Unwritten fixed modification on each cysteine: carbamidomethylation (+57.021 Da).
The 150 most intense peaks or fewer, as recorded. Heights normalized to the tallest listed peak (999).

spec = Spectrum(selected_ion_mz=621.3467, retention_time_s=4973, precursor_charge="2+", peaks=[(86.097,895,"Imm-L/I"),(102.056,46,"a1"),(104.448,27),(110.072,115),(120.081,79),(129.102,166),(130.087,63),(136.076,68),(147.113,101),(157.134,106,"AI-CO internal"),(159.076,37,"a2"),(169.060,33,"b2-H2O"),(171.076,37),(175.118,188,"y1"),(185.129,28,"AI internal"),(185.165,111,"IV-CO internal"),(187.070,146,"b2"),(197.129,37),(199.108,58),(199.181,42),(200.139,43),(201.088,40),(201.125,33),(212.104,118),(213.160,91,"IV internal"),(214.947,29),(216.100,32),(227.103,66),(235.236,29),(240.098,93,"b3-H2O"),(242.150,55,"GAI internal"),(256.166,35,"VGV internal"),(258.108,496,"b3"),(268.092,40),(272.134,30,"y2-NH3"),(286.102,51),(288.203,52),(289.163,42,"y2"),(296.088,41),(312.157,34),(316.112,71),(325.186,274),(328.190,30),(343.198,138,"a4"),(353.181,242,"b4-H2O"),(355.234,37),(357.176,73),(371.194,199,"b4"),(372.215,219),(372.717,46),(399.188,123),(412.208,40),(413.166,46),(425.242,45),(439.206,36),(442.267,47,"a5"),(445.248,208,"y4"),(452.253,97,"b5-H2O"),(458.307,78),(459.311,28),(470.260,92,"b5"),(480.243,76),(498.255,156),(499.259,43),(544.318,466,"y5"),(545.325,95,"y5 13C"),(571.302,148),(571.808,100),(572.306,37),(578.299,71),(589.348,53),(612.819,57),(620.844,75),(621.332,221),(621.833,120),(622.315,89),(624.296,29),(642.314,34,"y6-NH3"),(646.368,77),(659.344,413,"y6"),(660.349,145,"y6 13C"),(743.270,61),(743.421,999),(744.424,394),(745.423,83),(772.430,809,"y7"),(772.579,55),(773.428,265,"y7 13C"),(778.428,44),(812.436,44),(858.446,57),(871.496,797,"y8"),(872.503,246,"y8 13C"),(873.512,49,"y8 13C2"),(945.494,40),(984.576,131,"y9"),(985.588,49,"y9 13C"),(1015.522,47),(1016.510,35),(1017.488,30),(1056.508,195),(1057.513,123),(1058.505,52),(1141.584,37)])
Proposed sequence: EGAIVIDVGVNR (confident, 99%)
Modified residues: none; Theoretical neutral mass: 1240.6776 Da; Matched intensity: 53%; From protein: Bifunctional protein FolD (folD, A0ABN3ZBN6); Position in protein: 222-233; Order not shown by the fragments: E1-G2, G9-V10

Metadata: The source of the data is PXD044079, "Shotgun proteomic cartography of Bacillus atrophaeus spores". This sample is of Bacillus atrophaeus ATCC 9372 origin. Sample details: strain: ATCC 9372; material: spores; extract: SDS-PAGE single band, trypsin digest. Digestion: trypsin. Acquisition was done on Q Exactive HF.